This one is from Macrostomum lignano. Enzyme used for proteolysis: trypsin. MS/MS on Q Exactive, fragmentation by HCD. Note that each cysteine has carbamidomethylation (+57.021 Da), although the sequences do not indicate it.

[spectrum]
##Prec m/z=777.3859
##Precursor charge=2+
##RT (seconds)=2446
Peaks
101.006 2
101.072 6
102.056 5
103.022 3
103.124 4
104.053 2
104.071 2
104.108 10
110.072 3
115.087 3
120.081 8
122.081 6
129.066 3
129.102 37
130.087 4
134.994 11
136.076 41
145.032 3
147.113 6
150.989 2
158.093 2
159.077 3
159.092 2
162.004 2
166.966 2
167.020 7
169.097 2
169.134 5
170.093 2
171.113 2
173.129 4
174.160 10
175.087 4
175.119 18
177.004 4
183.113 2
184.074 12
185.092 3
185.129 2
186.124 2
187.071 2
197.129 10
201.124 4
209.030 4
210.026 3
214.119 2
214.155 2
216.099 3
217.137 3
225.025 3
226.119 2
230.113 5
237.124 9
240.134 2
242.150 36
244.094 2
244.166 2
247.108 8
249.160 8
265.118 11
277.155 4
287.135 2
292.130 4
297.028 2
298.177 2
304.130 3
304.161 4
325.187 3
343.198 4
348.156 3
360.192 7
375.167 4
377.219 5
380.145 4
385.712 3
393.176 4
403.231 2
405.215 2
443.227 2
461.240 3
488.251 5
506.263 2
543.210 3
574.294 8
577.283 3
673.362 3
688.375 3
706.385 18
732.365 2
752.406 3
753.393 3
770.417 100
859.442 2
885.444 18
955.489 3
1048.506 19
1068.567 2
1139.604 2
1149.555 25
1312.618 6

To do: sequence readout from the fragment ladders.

Precursor m/z = 777.3859, charge = 2+, neutral mass = 1552.757 Da.

y series, C-terminal residue first, counted from water plus a proton (19.018):
y1 175.119: +156.101 = R
y2 304.161: +129.042 = E
y3 403.231: +99.070 = V
y5 574.294: +171.063 = a gap consistent with G + N
y6 673.362: +99.068 = V
y7 770.417: +97.055 = P
y8 885.444: +115.027 = D
y9 1048.506: +163.062 = Y
y10 1149.555: +101.049 = T
y11 1312.618: +163.063 = Y
Delta (MH+ - last y): 241.15 = a gap consistent with L/I + Q

b series, N-terminal end first, starting from the mass of a proton (1.007):
b(n) 129.066: +128.059 = a gap consistent with Q, or A + G
b(n) 242.150: +113.084 = L/I
b(n) 405.215: +163.065 = Y
b(n) 506.263: +101.048 = T

Together the steps give [128.059 Da]LYTYDPV[171.063 Da]VER, with each open stretch written as its mass. Any L could be I.

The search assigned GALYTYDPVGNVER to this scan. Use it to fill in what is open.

- GA: calculated 128.059, observed 128.059
- GN: calculated 171.064, observed 171.063
Whole peptide: calculated 1552.752 Da, measured 1552.757.

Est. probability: 99%
Annotation: 770.417 [y(7)]; 136.076 [imm Y]; 242.150 [b(3)]; 1149.555 [y(10)]; 1048.506 [y(9)]; 885.444 [y(8)]; 175.119 [y(1)]; 265.118 [internal YT]; 197.129 [internal PV]; 237.124 [internal YT-28]; 574.294 [y(5)]; 249.160 [internal LY-28]; 247.108 [internal YT-18]; 1312.618 [y(11)]; 101.072 [a(2)]; 169.134 [internal PV-28]; 377.219 [a(4)]; 102.056 [imm E]; 488.251 [b(5)-18]; 277.155 [internal LY]; 304.161 [y(2)]; 380.145 [internal TYD]; 753.393 [y(7)-17]; 129.066 [b(2)]; 673.362 [y(6)]; 385.712 [y(7)^2]; 752.406 [y(7)-18]; 543.210 [internal YTYD]; 214.155 [a(3)]; 405.215 [b(4)]; 403.231 [y(3)]; 185.129 [internal AL]; 214.119 [internal NV]; 287.135 [y(2)-17]; 158.093 [y(1)-17]; 186.124 [internal NV-28]; 443.227 [y(8)^2]; 506.263 [b(5)]